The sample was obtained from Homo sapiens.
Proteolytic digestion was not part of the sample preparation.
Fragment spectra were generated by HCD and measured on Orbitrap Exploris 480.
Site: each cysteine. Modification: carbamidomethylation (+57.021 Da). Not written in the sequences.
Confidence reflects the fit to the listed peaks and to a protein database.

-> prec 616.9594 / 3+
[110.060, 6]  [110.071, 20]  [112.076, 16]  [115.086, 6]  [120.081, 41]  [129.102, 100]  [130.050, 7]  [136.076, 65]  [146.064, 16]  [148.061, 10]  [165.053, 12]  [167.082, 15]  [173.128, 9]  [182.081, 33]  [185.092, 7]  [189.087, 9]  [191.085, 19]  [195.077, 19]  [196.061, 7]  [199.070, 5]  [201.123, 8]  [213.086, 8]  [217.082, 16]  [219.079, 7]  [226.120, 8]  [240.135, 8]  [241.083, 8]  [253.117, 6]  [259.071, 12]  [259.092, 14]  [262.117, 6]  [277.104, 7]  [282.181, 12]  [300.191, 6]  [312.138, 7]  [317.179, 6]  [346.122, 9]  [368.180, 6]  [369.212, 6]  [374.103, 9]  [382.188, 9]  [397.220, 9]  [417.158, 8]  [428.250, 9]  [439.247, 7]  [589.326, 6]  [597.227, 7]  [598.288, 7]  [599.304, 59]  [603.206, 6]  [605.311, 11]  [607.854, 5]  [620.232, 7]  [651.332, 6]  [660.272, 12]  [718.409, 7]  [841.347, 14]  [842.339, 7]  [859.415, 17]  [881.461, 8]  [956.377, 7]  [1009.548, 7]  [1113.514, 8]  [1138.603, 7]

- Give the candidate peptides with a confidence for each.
  1. MSEEAYEKYIKSIEE (confident, 99%)

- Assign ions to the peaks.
  136.08: immonium Y, 191.09: a2, 859.42: y14 2+, 259.09: y2-H2O, 605.31: y5, 148.06: y1, 346.12: SEE internal, 881.46: y7, 130.05: y1-H2O, 1138.60: y9, 718.41: y6, 1009.55: y8, 277.10: y2, 219.08: b2, 651.33: y10 2+

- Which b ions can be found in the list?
  b2.

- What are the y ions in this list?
  y1, y2, y5, y6, y7, y8, y9, y10 and y14.

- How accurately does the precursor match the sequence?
  Expected m/z 616.9572; deviation +3.5 ppm.

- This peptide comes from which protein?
  Glycine cleavage system H protein, mitochondrial (GCSH, P23434), residues 159 to 173.